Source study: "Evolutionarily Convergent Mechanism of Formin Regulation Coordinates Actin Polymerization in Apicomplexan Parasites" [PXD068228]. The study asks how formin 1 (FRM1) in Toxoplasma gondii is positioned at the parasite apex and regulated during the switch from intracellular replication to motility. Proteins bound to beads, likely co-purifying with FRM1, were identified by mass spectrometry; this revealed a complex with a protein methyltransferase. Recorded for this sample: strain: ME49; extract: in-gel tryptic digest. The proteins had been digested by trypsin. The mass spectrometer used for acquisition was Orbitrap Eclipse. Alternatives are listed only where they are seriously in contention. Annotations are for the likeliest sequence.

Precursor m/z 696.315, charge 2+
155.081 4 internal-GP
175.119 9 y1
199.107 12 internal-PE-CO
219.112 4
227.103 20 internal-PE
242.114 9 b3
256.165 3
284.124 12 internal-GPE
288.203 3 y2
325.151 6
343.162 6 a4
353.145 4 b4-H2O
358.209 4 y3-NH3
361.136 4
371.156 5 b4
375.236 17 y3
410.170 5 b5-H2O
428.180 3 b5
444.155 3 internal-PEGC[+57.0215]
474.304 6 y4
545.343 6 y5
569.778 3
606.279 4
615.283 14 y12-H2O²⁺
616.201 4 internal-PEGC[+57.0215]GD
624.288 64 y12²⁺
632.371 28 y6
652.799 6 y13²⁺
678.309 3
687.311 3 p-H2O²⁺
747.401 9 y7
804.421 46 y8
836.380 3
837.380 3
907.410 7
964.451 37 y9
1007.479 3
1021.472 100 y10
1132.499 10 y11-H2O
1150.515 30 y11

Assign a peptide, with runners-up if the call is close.
SGPEGC[+57.0215]GDSAVSLR
Assignment confidence: confident, 99%
Lower-ranked matches: nothing close

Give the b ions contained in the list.
b3, b4 and b5.

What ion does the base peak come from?
The ion y10 accounts for m/z 1021.472: the last 10 residues (GCGDSAVSLR), charge 1+.

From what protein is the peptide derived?
ubiquitinyl hydrolase 1 (TGME49_246090, A0A125YZJ4), residues 692 to 705.